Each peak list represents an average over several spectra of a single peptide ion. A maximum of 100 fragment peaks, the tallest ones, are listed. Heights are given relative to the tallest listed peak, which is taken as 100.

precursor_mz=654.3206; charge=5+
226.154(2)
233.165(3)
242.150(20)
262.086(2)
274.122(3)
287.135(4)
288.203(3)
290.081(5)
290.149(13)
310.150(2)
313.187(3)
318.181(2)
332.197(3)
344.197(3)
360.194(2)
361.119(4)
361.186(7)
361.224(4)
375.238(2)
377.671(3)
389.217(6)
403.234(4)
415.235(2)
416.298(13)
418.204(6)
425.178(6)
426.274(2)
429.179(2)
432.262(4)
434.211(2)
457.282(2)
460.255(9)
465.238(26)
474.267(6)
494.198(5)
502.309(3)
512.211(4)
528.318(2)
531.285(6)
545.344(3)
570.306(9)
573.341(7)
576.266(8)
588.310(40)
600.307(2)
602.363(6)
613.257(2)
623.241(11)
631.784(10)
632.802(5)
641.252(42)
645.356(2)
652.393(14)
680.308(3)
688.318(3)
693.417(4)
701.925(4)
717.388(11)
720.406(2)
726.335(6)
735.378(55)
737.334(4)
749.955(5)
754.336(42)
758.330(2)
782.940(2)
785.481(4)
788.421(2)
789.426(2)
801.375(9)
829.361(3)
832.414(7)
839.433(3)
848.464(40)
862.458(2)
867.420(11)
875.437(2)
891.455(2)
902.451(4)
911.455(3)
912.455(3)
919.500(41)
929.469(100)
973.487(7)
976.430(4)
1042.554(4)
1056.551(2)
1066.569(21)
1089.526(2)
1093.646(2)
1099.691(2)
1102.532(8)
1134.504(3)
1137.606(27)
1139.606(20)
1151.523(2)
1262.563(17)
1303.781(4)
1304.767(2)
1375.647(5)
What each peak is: 416.30 y3 +LRK, 602.36 y5 +AD, 717.39 y6 +D, 832.41 y7 +D, 929.47 y8 +P, 465.24 y8++, 1042.55 y9 +L, 1139.61 y10 +P, 570.31 y10++, 1056.55 y19++, 310.15 b3 +HAT, 425.18 b4 +N(deam), 512.21 b5 +S, 641.25 b6 +E, 754.34 b7 +L, 377.67 b7++, 867.42 b8 +L, 434.21 b8++, 911.46 y8-H2O, 494.20 b5-H2O, 623.24 b6-H2O, 613.26 a6, 726.34 a7, 839.43 a8, 287.14 internal TGQ, 332.20 internal AFL, 361.12 internal C(cam)EA
Best match: HATN(deam)SELLC(cam)EAFLHAFTGQPLPDDADLRK, probability 99%
Formula: C143H219N39O47S
Matched intensity: 40%

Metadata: The sample comes from Escherichia coli. Fragmentation used: HCD.